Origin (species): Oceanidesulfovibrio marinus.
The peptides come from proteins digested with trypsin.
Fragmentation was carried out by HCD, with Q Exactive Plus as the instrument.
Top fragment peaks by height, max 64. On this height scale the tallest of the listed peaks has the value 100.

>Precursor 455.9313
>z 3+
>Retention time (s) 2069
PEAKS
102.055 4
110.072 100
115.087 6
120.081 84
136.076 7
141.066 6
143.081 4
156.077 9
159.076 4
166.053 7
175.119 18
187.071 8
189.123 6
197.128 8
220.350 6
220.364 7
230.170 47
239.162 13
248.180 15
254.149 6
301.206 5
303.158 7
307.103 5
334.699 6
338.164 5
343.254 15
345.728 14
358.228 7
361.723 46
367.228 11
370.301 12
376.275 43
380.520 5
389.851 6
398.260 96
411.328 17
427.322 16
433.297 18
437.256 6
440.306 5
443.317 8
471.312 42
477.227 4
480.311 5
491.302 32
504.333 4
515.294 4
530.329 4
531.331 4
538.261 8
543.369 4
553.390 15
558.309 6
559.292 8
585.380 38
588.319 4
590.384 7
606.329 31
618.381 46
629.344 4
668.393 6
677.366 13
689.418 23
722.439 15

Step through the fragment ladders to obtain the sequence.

The precursor has m/z 455.9313 and charge 3+, which gives a neutral mass of 1364.772 Da.

y ions in order from the C-terminus, measured from water plus a proton (19.018):
y1 376.275: +357.257 = K(+229.16)
y2 491.302: +115.027 = D
y3 606.329: +115.027 = D
y4 677.366: +71.037 = A
From the last y ion to the whole peptide (MH+): 688.41 = residues not identified by this step

In the b series, reading runs from the N-terminus and begins at a proton (1.007):
b1 301.206: +300.199 = A with the terminal +229.16
b2 358.228: +57.022 = G
b3 471.312: +113.084 = L/I
b4 618.381: +147.069 = F
b5 689.418: +71.037 = A

The matched peptide is [TMT6plex]-AGLFAADDK[TMT6plex], calculated mass 1364.771 Da. These steps cannot tell L from I.

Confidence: confident
Assignments: 120.081 [imm(F)] | 230.170 [cleaved tag] | 301.206 [b1] | 358.228 [b2] | 376.275 [y1] | 443.317 [a3] | 471.312 [b3] | 491.302 [y2] | 588.319 [y3-H2O] | 590.384 [a4] | 606.329 [y3] | 618.381 [b4] | 677.366 [y4] | 689.418 [b5]